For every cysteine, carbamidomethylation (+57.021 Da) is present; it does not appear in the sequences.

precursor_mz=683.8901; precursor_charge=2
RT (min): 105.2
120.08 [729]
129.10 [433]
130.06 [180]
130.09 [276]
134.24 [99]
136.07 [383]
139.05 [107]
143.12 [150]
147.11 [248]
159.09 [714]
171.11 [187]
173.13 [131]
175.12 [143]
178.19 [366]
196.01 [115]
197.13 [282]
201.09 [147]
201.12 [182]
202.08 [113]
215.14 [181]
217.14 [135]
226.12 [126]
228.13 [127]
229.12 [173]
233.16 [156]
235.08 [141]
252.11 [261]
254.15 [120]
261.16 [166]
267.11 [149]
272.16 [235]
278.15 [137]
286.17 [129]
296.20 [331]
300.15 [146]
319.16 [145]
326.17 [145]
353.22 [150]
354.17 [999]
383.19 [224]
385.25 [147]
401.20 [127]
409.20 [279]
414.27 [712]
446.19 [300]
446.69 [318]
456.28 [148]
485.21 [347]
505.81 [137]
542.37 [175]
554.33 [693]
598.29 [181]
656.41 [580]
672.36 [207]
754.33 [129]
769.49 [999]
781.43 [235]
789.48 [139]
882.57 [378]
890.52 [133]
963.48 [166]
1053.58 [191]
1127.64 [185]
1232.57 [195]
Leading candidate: [Gln->pyro-Glu]-QLEMILNKPGLK (prob. 0.99)
Molecular formula: C62H107N15O17S
Precursor error: -2.5 ppm
Matched intensity: 36%
Backbone bonds with an ion: 7 of 11
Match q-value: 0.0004
Precursor neutral mass: 1365.766 Da
Residues the ladder does not order: Q1-E3, P9-L11
What each peak is: [(129.10, "y1-H2O"), (130.09, "y1-NH3"), (147.11, "y1"), (197.13, "a2"), (326.17, "a3"), (354.17, "b3"), (385.25, "y7++"), (414.27, "y4"), (485.21, "b4"), (542.37, "y5"), (598.29, "b5"), (656.41, "y6"), (769.49, "y7"), (882.57, "y8")]

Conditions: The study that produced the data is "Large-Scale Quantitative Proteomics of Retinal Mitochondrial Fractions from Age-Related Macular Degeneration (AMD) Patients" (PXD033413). Sample: Homo sapiens. Recorded for this sample: material: retinal pigment epithelium, organelle-enriched fraction; clinical group: no AMD (Minnesota Grading System stage 1). The digestion used trypsin. Instrument used: Orbitrap Fusion Lumos.